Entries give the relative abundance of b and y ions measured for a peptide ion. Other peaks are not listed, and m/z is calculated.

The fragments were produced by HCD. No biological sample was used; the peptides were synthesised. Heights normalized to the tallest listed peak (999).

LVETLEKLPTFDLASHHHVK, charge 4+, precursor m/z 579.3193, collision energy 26
147.113 [49] (y1)
213.160 [256] (b2)
246.181 [13] (y2)
342.202 [49] (b3)
372.699 [10] (y6++)
383.240 [13] (y3)
408.217 [10] (y7++)
443.250 [12] (b4)
463.574 [124] (y12+++)
464.759 [69] (y8++)
501.269 [11] (y13+++)
520.299 [19] (y4)
522.273 [33] (y9++)
543.967 [13] (y14+++)
586.981 [17] (y15+++)
595.807 [34] (y10++)
624.676 [80] (y16+++)
646.331 [43] (y11++)
658.358 [239] (y17+++)
685.377 [38] (b6)
690.365 [44] (b18+++)
694.857 [356] (y12++)
701.372 [999] (y18+++)
723.388 [10] (b19+++)
734.395 [224] (y19+++)
744.390 [15] (y6)
751.399 [75] (y13++)
813.472 [35] (b7)
815.427 [60] (y7)
815.447 [60] (y14++)
879.968 [16] (y15++)
926.556 [16] (b8)

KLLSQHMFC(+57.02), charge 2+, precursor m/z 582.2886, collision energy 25
179.048 [916] (y1)
242.186 [217] (b2)
326.117 [999] (y2)
354.214 [236] (b6++)
355.270 [212] (b3)
419.734 [504] (b7++)
442.302 [28] (b4)
457.157 [206] (y3)
493.268 [876] (b8++)
518.241 [28] (y8++)
570.361 [117] (b5)
594.216 [302] (y4)
707.420 [412] (b6)
722.275 [37] (y5)
809.307 [422] (y6)
838.460 [667] (b7)
922.391 [746] (y7)
985.529 [418] (b8)
1035.475 [491] (y8)

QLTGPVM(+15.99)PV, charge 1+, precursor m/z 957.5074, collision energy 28
215.139 [201] (y2)
242.150 [63] (b2)
343.198 [47] (b3)
362.174 [999] (y3)
400.219 [124] (b4)
497.272 [36] (b5)
558.296 [612] (y5)
596.340 [310] (b6)
615.317 [703] (y6)
716.365 [481] (y7)
743.376 [707] (b7)